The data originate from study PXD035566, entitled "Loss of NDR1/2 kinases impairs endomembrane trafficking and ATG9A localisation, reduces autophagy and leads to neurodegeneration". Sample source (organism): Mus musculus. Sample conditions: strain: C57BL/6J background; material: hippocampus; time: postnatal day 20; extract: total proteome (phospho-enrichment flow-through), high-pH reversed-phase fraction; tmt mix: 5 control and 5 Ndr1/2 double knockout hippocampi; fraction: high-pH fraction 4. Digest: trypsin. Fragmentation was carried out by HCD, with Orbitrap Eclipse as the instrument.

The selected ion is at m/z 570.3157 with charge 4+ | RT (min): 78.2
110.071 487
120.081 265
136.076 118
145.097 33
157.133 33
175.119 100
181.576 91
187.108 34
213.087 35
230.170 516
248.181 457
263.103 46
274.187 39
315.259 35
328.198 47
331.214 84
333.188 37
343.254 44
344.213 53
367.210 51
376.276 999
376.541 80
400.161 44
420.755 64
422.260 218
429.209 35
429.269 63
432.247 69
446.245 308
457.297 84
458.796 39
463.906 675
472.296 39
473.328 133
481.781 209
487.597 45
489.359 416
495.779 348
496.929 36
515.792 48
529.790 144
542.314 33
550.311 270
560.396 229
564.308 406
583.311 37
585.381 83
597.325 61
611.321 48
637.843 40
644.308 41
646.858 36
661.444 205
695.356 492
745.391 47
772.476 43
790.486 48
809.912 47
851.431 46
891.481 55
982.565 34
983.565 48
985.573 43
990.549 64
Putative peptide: TK(tmt)SESEVHFDVETAIK(tmt), probability 98%
Mods: a TMT 6/10/11-plex tag on K2 and a TMT 6/10/11-plex tag on K16; Formula: C95[13C]8H166N22[15N]2O33; Precursor mass error: +3.5 ppm; Explained intensity: 58%; Taxon: Mus musculus; Neutral mass: 2277.234 Da; Residues the ladder does not order: T1-E6
Marked peaks: 110.07 H immonium | 120.08 F immonium | 376.28 y1 | 376.54 b8+++ | 446.25 b6++ | 463.91 b10+++ | 489.36 y2 | 495.78 b7++ | 496.93 b11+++ | 560.40 y3 | 564.31 b8++ | 637.84 b9++ | 661.44 y4 | 695.36 b10++ | 745.39 b5-NH3 | 772.48 y5-H2O | 790.49 y5 | 851.43 b13-NH3++ | 891.48 b6 | 990.55 b7